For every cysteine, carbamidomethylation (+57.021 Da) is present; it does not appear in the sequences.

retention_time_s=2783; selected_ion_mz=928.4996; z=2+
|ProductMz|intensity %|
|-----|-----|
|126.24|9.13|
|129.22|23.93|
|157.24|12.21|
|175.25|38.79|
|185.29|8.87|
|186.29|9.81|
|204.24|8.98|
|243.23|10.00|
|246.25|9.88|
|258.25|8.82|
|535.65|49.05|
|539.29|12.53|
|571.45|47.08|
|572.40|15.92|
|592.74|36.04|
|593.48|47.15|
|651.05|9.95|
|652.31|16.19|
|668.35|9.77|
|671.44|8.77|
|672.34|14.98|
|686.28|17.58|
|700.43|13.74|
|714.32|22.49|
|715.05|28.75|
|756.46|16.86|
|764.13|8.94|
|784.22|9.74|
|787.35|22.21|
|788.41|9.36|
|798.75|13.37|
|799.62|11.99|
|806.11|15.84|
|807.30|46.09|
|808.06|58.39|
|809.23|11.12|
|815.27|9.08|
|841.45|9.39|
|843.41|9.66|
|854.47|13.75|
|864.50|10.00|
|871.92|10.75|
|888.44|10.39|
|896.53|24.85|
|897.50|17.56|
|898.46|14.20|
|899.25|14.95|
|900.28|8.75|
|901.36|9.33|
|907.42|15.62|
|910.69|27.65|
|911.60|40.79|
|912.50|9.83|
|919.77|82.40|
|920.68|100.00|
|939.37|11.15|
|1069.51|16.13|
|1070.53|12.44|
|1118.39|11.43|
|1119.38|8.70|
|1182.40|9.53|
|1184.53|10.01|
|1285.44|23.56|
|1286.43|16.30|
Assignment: LEGEKDDINRDLLVAR (almost certain)
Modifications: none
Chemical formula: C78H134N24O28
Error: +2.5 ppm
Matched intensity: 42%
Bond coverage: 9 of 15
From protein: Uncharacterized protein (A0A913WWE5)
Protein's organism: Exaiptasia diaphana
Neutral mass: 1854.985 Da
Residues the ladder does not order: G3-E4, K5-D6, I8-R10, L12-V14
Assigned peaks: 175.25 y1 | 243.23 b2 | 246.25 y2 | 535.65 y9++ | 539.29 b5-H2O | 571.45 y5 | 572.40 y5 13C | 592.74 y10++ | 668.35 y6-H2O | 672.34 b6 | 686.28 y6 | 714.32 y12++ | 787.35 b7 | 788.41 b7 13C | 807.30 y14++ | 871.92 y15++ | 919.77 precursor-H2O++ | 1069.51 y9 | 1070.53 y9 13C | 1184.53 y10 | 1285.44 b11 | 1286.43 b11 13C

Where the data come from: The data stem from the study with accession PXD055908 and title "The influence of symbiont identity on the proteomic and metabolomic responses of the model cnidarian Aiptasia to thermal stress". The origin of the sample is Exaiptasia diaphana. The sample: material: host tissue fraction (symbionts removed). Enzyme: trypsin. Mass spectrometer Orbitrap Fusion Lumos, fragmentation HCD. The fragment scans are low resolution (about ±0.5 m/z).